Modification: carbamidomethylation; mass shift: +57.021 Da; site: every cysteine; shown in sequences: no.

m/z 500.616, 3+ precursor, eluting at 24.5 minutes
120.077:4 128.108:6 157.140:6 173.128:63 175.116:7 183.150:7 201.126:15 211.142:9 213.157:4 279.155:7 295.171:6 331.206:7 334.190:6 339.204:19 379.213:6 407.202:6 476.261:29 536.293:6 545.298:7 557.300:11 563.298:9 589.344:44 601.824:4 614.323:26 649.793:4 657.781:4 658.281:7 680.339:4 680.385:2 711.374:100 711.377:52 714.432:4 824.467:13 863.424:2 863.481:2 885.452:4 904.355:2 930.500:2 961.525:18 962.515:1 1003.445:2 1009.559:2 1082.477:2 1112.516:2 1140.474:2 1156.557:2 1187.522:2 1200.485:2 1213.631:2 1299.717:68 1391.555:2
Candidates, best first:
1. SIPIQHIPGPEGVR (99%)
PTMs: none; Elemental formula: C67H110N20O19; Calculated mass: 1498.8256 Da; Intensity explained: 67%; Cleavages seen: 10 of 13; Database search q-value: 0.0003; Protein: GDP-mannose 3,5-epimerase 2 (LOC101501356, A0A1S2XUG0); Protein's organism: Cicer arietinum; Residues whose order the peaks leave open: S1-I2, P10-E11, G12-V13
Peak annotations: 175.116 (y1), 331.206 (y3), 557.300 (y5), 279.155 (y5²⁺), 614.323 (y6), 711.377 (y7), 824.467 (y8), 961.525 (y9), 545.298 (y10²⁺), 601.824 (y11²⁺), 1299.717 (y12), 201.126 (b2), 536.293 (y10-H2O²⁺), 173.128 (a2), 183.150 (int IP-CO), 211.142 (int IP), 339.204 (int PIQ), 476.261 (int PIQH), 589.344 (int PIQHI)

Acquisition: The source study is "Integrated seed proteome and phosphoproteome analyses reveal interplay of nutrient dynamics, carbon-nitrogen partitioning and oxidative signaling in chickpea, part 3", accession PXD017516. Sample source (organism): Cicer arietinum. Cleavage enzyme: trypsin. Spectrometer: TripleTOF 6600.